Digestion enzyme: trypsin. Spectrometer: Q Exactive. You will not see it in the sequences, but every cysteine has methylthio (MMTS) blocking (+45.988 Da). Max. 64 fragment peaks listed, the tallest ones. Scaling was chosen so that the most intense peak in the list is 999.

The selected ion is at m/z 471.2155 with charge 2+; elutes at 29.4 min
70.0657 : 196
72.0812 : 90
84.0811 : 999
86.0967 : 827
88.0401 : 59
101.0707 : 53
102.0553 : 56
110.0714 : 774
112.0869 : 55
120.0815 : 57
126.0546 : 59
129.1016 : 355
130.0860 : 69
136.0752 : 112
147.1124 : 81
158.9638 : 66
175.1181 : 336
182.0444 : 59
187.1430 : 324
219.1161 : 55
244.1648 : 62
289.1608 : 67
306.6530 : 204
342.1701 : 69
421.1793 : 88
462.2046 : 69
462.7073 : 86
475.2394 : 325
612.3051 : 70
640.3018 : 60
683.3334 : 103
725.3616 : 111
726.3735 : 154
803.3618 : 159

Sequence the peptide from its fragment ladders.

Since the precursor at m/z 471.2155 has charge 2+, its neutral mass is 940.416 Da.

Start at 19.018 (water plus a proton) and follow the y series from the C-terminus:
y1 175.1181: +156.1003 = R
y2 289.1608: +114.0427 = N
y3 475.2394: +186.0786 = W
y5 683.3334: +208.0940 = a mass that would fit A + H
Whole peptide (MH+) minus the last y ion: 258.09 = tentatively E + E

These steps get as far as <258.09><208.0940>WNR, leaving the gaps open.

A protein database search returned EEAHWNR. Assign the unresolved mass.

258.09 = EE (calculated 258.085)
208.0940 = AH (calculated 208.096)
Whole peptide: calculated 940.415 Da, measured 940.416.

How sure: very high, 99%
Annotated peaks: y1 = 175.1181, y2 = 289.1608, y3 = 475.2394, y4(2+) = 306.6530, y5 = 683.3334, y5(2+) = 342.1701, a1 = 102.0553, precursor-H2O(2+) = 462.2046, H immonium = 110.0714, R-NH3 immonium = 112.0869